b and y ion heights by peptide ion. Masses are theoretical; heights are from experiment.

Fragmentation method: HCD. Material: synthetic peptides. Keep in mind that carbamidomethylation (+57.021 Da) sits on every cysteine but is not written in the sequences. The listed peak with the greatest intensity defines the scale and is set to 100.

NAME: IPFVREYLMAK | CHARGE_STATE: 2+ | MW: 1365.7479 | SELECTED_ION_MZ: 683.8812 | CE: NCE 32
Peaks
147.113|76% [y1]
211.144|8% [b2]
218.150|37% [y2]
349.190|17% [y3]
358.213|3% [b3]
453.248|16% [b7²⁺]
462.274|5% [y4]
505.279|2% [y8²⁺]
509.790|7% [b8²⁺]
578.813|5% [y9²⁺]
613.382|3% [b5]
627.339|100% [y10²⁺]
742.425|4% [b6]
910.482|4% [y7]
1009.550|6% [y8]
1018.572|25% [b8]
1149.613|25% [b9]
1156.618|20% [y9]
1220.650|21% [b10]
1253.671|14% [y10]

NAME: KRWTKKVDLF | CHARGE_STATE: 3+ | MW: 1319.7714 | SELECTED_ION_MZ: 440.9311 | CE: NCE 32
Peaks
166.086|100% [y1]
279.170|7% [y2]
285.203|4% [b2]
350.716|3% [b5²⁺]
414.764|10% [b6²⁺]
464.298|15% [b7²⁺]
521.811|48% [b8²⁺]
572.330|6% [b4]
578.353|61% [b9²⁺]
621.361|3% [y5]
700.425|14% [b5]
828.520|6% [b6]
927.589|2% [b7]

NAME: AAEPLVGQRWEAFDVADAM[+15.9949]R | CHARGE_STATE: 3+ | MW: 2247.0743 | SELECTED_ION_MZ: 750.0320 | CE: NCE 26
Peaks
143.081|32% [b2]
175.119|2% [y1]
272.124|15% [b3]
339.666|1% [y6²⁺]
369.177|2% [b4]
393.191|9% [y3]
470.713|2% [y8²⁺]
482.261|8% [b5]
508.218|10% [y4]
579.255|28% [y5]
581.329|11% [b6]
619.320|2% [b11²⁺]
654.838|5% [b12²⁺]
678.324|17% [y6]
728.373|3% [b13²⁺]
741.843|5% [y12²⁺]
766.409|1% [b8]
785.886|3% [b14²⁺]
793.351|17% [y7]
805.873|6% [y13²⁺]
834.383|66% [y14²⁺]
883.918|38% [y15²⁺]
922.510|1% [b9]
940.460|21% [y16²⁺]
988.986|100% [y17²⁺]
1011.456|8% [y9]
1053.507|10% [y18²⁺]
1108.590|2% [b10]
1140.499|2% [y10]
1237.632|1% [b11]
1308.670|2% [b12]
1326.578|2% [y11]
1455.738|1% [b13]

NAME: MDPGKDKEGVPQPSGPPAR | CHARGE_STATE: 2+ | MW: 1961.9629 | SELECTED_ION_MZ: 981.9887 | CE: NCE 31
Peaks
175.119|2% [y1]
343.209|1% [y3]
440.262|3% [y4]
497.283|3% [y5]
529.253|2% [b10²⁺]
644.271|2% [b6]
660.357|3% [y13²⁺]
681.368|11% [y7]
781.918|3% [y15²⁺]
809.426|2% [y8]
810.429|2% [y16²⁺]
858.955|100% [y17²⁺]
901.408|2% [b8]
906.479|55% [y9]
1005.548|3% [y10]
1057.498|6% [b10]
1062.569|16% [y11]
1191.612|11% [y12]
1282.610|2% [b12]
1319.707|9% [y13]
1434.734|9% [y14]

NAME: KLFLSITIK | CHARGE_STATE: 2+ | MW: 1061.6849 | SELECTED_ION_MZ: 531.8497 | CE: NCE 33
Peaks
147.113|76% [y1]
242.186|23% [b2]
260.197|20% [y2]
361.245|28% [y3]
561.361|24% [y5]
674.445|29% [y6]
803.503|12% [b7]
821.513|100% [y7]
934.597|46% [y8]

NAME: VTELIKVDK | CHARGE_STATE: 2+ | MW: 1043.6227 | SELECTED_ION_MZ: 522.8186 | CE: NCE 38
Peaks
147.113|36% [y1]
201.123|51% [b2]
262.140|58% [y2]
301.697|2% [y5²⁺]
330.166|17% [b3]
358.239|9% [y6²⁺]
361.208|76% [y3]
422.761|8% [y7²⁺]
443.250|11% [b4]
473.284|21% [y8²⁺]
489.303|100% [y4]
556.334|1% [b5]
602.387|61% [y5]
684.429|21% [b6]
715.471|59% [y6]
783.497|1% [b7]
844.514|39% [y7]
898.524|1% [b8]
945.562|31% [y8]

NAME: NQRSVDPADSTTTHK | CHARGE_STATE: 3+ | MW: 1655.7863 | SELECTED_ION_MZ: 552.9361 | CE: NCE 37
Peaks
147.113|23% [y1]
284.172|10% [y2]
350.672|22% [b6²⁺]
385.219|7% [y3]
399.199|8% [b7²⁺]
399.210|8% [b3]
479.235|8% [y9²⁺]
486.267|10% [y4]
585.310|8% [b5]
674.347|24% [y6]
700.337|100% [b6]
789.374|35% [y7]
860.411|26% [y8]

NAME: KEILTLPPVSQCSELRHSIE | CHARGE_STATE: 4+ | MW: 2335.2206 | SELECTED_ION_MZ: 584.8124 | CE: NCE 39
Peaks
148.060|100% [y1]
258.145|27% [b2]
261.145|18% [y2]
371.229|43% [b3]
484.313|22% [b4]
485.235|12% [y4]
514.584|4% [y13³⁺]
546.935|12% [y14³⁺]
565.767|5% [y9²⁺]
585.361|44% [b5]
673.312|28% [y11²⁺]
698.445|56% [b6]
754.421|16% [y6]
771.372|35% [y13²⁺]
819.899|35% [y14²⁺]
883.463|9% [y7]
970.495|19% [y8]
1130.526|21% [y9]
1258.584|5% [y10]
1345.616|19% [y11]

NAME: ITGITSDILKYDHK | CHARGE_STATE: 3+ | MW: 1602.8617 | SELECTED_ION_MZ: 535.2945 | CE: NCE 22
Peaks
147.113|1% [y1]
215.139|26% [b2]
272.160|2% [b3]
284.172|6% [y2]
385.245|2% [b4]
458.766|1% [y7²⁺]
559.796|2% [y9²⁺]
562.262|1% [y4]
610.320|13% [y10²⁺]
660.856|3% [b12²⁺]
666.862|4% [y11²⁺]
688.351|1% [b7]
690.357|2% [y5]
695.372|100% [y12²⁺]
745.896|51% [y13²⁺]

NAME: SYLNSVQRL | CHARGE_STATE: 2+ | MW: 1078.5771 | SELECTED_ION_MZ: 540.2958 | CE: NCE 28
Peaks
132.102|10% [y1]
251.103|100% [b2]
288.203|14% [y2]
364.187|16% [b3]
416.262|24% [y3]
515.330|15% [y4]
602.362|34% [y5]
716.405|70% [y6]
829.489|38% [y7]

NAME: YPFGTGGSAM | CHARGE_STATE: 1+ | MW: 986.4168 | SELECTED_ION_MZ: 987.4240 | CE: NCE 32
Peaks
150.058|9% [y1]
221.095|10% [y2]
261.123|81% [b2]
308.127|7% [y3]
408.192|35% [b3]
422.170|9% [y5]
465.213|45% [b4]
523.218|18% [y6]
566.261|27% [b5]
580.240|39% [y7]
623.282|19% [b6]
680.304|19% [b7]
727.308|16% [y8]
767.336|17% [b8]
824.361|100% [y9]
838.373|22% [b9]

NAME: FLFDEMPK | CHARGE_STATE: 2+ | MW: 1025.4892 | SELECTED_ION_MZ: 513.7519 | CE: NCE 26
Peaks
147.113|2% [y1]
244.166|14% [y2]
261.160|29% [b2]
383.676|3% [y6²⁺]
504.249|8% [y4]
619.276|13% [y5]
766.344|100% [y6]
879.428|15% [y7]

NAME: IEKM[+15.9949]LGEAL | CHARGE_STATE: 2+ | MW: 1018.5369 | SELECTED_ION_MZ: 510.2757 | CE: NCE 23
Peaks
132.102|30% [y1]
203.139|59% [y2]
243.134|58% [b2]
332.182|3% [y3]
344.689|1% [b6²⁺]
371.229|2% [b3]
389.203|12% [y4]
409.210|24% [b7²⁺]
444.728|100% [b8²⁺]
453.734|4% [y8²⁺]
502.287|4% [y5]
518.264|5% [b4]
631.348|24% [b5]
649.323|4% [y6]
688.370|6% [b6]
777.417|81% [y7]
817.412|43% [b7]
888.450|36% [b8]
906.460|37% [y8]